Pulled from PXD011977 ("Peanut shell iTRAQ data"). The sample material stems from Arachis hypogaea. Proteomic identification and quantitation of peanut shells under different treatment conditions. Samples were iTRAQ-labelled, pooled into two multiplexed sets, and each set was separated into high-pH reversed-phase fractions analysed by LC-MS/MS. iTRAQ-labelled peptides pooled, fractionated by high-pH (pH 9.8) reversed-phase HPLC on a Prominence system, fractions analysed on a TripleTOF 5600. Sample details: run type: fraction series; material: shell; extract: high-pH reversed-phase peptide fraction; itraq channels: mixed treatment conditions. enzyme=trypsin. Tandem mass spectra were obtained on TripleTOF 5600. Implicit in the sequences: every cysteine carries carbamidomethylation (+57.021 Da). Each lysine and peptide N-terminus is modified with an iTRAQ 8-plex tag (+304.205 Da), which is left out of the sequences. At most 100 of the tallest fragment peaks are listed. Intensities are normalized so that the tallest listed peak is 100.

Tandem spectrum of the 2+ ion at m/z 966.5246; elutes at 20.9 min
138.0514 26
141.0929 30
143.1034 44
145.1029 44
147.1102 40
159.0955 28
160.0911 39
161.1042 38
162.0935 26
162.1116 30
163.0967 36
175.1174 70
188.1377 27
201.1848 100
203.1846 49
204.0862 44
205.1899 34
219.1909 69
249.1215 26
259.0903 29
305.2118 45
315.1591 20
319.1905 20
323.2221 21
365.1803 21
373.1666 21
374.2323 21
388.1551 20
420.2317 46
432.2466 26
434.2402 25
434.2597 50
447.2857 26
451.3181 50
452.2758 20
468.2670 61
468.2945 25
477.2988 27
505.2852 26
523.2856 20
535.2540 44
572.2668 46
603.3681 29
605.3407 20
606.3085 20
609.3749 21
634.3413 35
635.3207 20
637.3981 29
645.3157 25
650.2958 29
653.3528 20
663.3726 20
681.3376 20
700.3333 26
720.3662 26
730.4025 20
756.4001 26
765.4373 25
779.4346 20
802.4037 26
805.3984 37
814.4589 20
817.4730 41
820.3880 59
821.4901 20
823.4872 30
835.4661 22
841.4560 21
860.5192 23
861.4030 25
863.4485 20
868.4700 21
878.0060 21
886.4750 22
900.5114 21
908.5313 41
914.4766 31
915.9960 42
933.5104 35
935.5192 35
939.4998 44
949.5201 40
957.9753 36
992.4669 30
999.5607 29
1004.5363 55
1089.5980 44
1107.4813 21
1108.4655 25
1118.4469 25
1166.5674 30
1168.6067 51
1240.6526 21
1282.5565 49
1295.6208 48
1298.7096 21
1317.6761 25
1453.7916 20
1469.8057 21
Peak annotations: 451.32 (y1 +K), 637.40 (y2 +W), 999.56 (y5 +AYQ), 1298.71 (y8 +EGI), 434.26 (b1 +E), 505.29 (b2 +A), 634.34 (b3 +E), 820.39 (b5 +EG), 1004.54 (b7 +IA), 1295.62 (b9 +YQ), 802.40 (b5-H2O), 477.30 (a2), 305.21 (tag ion)
Proposed peptide: EAEEGIAYQWK
Match confidence: 90%
Close rivals: none close
Modifications: only the fixed ones; Calculated mass: 1931.0250 Da; Precursor mass error: +5.0 ppm; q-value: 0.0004; Observed mass: 1931.035 Da; Order taken from the database: E4-G5, Y8-Q9